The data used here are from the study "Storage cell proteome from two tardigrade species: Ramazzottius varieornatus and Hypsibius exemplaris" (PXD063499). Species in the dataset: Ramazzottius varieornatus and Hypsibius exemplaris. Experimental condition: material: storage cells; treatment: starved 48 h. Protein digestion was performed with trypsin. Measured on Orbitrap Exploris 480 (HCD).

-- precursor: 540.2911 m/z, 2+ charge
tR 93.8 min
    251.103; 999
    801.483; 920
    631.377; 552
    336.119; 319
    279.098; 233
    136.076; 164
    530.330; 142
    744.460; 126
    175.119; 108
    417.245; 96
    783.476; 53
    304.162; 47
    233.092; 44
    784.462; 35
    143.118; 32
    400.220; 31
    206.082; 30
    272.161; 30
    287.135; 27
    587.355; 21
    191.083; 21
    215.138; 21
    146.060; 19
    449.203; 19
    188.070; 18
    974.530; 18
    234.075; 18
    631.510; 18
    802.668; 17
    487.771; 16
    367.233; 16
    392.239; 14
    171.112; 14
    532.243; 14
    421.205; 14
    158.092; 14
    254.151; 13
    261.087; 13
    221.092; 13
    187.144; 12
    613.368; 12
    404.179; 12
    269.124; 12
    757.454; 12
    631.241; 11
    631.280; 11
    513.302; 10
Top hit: DYGLTLLER
Match confidence: high, 99%
Next best: n/a
Calculated mass: 1078.5659 Da
Precursor mass error: +1.6 ppm
Backbone bonds with an ion: 7 of 8
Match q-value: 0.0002
Observed mass: 1078.568 Da
Peak labels:
251.103  a2
801.483  y7
631.377  y5
336.119  b3
279.098  b2
136.076  Imm-Y
530.330  y4
744.460  y6
175.119  y1
417.245  y3
783.476  y7-H2O
304.162  y2
784.462  y7-NH3
143.118  int GL-CO
400.220  y3-NH3
272.161  int GLT
287.135  y2-NH3
215.138  int LT
449.203  b4
392.239  y7-H2O++
171.112  int GL
532.243  b5-H2O
421.205  a4
158.092  y1-NH3
254.151  int GLT-H2O
261.087  b2-H2O
221.092  int YG
187.144  int LT-CO
613.368  y5-H2O
513.302  y4-NH3